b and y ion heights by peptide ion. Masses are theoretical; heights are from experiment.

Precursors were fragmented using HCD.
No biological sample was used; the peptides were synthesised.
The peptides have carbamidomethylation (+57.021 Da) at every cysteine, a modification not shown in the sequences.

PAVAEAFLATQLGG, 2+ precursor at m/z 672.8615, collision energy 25
133.061 16 y2
169.097 16 b2
246.145 73 y3
268.166 28 b3
339.203 19 b4
374.203 25 y4
468.245 31 b5
475.251 39 y5
539.282 42 b6
546.288 40 y6
659.372 36 y7
686.351 76 b7
799.435 88 b8
806.441 15 y8
870.472 100 b9
877.478 9 y9
971.520 30 b10
1099.578 94 b11

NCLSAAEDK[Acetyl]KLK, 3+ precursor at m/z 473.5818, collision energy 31
147.113 17 y1
260.197 9 y2
275.081 27 b2
279.702 18 y4(2+)
337.216 8 y5(2+)
388.165 7 b3
388.292 8 y3
401.737 8 y6(2+)
437.256 45 y7(2+)
472.774 38 y8(2+)
516.290 100 y9(2+)
558.397 15 y4
572.832 26 y10(2+)
652.848 7 y11(2+)
673.424 23 y5
802.467 28 y6
873.504 36 y7
944.541 15 y8
1031.573 19 y9

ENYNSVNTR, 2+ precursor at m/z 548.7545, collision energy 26
175.119 8 y1
244.093 45 b2
276.167 22 y2
345.680 2 y6(2+)
390.210 88 y3
407.156 10 b3
427.212 18 y7(2+)
484.233 5 y8(2+)
489.278 52 y4
521.199 4 b4
576.310 100 y5
608.231 3 b5
690.353 97 y6
853.416 68 y7
967.459 3 y8

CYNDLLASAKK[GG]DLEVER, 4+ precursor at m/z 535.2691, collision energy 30
175.119 9 y1
304.162 4 y2
323.182 1 y5(2+)
324.101 4 b2
403.230 11 y3
438.144 5 b3
453.912 5 y11(3+)
491.607 2 y12(3+)
529.302 3 y13(3+)
532.273 11 y4
553.171 36 b4
565.812 11 y8(2+)
601.330 13 y9(2+)
644.846 52 y10(2+)
645.357 37 y5
666.255 25 b5
680.365 100 y11(2+)
736.907 27 y12(2+)
760.384 9 y6
779.339 3 b6
793.449 2 y13(2+)
850.963 2 y14(2+)
1002.521 7 y7

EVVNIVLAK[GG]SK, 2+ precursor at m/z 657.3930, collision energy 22
147.113 4 y1
229.118 25 b2
234.145 14 y2
328.187 14 b3
442.230 19 b4
476.283 19 y3
493.803 6 y8(2+)
543.338 36 y9(2+)
547.320 37 y4
555.314 37 b5
592.872 2 y10(2+)
654.382 17 b6
660.404 57 y5
759.472 100 y6
767.466 8 b7
838.503 7 b8
872.556 21 y7
986.599 40 y8
1080.641 5 b9
1085.668 21 y9
1167.673 2 b10

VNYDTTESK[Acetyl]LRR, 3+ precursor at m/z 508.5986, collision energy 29
175.119 4 y1
214.119 16 b2
351.224 4 y5(2+)
415.746 2 y6(2+)
466.270 7 y7(2+)
516.793 41 y8(2+)
574.307 34 y9(2+)
655.839 100 y10(2+)
712.860 69 y11(2+)

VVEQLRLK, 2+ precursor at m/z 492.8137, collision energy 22
147.113 9 y1
199.144 52 b2
260.197 7 y2
328.187 10 b3
393.745 53 y6(2+)
416.298 9 y3
443.279 37 y7(2+)
456.245 6 b4
529.382 16 y4
569.329 2 b5
657.441 26 y5
725.430 7 b6
786.483 100 y6
838.515 12 b7
885.552 9 y7

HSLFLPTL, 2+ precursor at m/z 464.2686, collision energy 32
132.102 30 y1
225.098 42 b2
233.150 18 y2
243.129 18 b4(2+)
330.202 30 y3
338.182 33 b3
348.197 12 b6(2+)
485.251 84 b4
598.335 100 b5
796.435 4 b7

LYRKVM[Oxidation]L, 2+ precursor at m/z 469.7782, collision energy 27
132.102 10 y1
277.155 3 b2
279.137 11 y2
330.713 7 b5(2+)
404.231 17 b6(2+)
413.236 100 y6(2+)
433.256 3 b3
506.301 3 y4
561.351 9 b4
660.419 24 b5
662.402 9 y5
825.465 11 y6

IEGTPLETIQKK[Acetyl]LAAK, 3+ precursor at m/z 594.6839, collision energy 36
147.113 23 y1
218.150 20 y2
243.134 39 b2
289.187 16 y3
300.155 9 b3
402.271 12 y4
498.256 2 b5
521.835 8 y9(2+)
572.377 19 y5
586.356 16 y10(2+)
642.898 11 y11(2+)
691.424 100 y12(2+)
700.472 21 y6
741.948 7 y13(2+)
770.459 14 y14(2+)
828.530 28 y7
834.980 6 y15(2+)
941.614 20 y8
1042.662 32 y9
1171.704 31 y10
1284.789 10 y11
1381.841 8 y12

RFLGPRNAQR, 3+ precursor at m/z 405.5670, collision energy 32
175.119 100 y1
303.178 13 y2
304.177 36 b2
364.222 21 b6(2+)
371.209 16 y6(2+)
374.215 67 y3
399.720 16 y7(2+)
417.261 21 b3
421.243 32 b7(2+)
456.262 40 y8(2+)
456.762 34 b8(2+)
474.282 74 b4
488.258 56 y4
520.791 36 b9(2+)
529.796 97 y9(2+)

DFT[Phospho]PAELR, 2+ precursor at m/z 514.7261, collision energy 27
175.119 6 y1
263.103 17 b2
288.203 13 y2
293.171 12 y5(2+)
417.246 5 y3
444.117 23 b3
488.283 9 y4
585.336 100 y5
766.349 10 y6